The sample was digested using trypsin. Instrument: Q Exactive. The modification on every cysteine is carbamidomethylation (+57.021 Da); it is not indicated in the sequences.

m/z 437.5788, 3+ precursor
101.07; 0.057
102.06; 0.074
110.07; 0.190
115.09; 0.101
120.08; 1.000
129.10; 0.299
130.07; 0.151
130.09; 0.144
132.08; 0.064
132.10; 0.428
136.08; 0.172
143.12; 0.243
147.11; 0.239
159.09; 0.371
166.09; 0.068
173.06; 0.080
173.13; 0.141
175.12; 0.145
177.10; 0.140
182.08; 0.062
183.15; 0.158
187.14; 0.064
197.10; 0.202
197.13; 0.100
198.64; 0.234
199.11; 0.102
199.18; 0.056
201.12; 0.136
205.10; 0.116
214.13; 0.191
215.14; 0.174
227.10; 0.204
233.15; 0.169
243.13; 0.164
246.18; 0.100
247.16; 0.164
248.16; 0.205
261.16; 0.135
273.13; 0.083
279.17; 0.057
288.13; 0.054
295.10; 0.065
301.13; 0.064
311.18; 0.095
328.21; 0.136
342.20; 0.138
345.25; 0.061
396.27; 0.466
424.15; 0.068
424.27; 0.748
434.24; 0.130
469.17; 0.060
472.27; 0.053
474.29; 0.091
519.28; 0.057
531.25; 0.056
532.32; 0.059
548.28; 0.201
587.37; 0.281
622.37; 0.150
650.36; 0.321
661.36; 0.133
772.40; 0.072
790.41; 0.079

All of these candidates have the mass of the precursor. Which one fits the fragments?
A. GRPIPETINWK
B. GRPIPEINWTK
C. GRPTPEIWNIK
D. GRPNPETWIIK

GRPIPEINWTK, labeled B.

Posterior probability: 99%
Peak identities:
immonium E: 102.06
y1-H2O+: 129.10
y1-NH3+: 130.09
y1+: 147.11
immonium W: 159.09
b2-NH3+: 197.10
b2+: 214.13
y2+: 248.16
b5++: 261.16
b3+: 311.18
a4+: 396.27
b4+: 424.27
y3+: 434.24
y4-NH3+: 531.25
y4+: 548.28
a6+: 622.37
b6+: 650.36
y5+: 661.36
y6-H2O+: 772.40
y6+: 790.41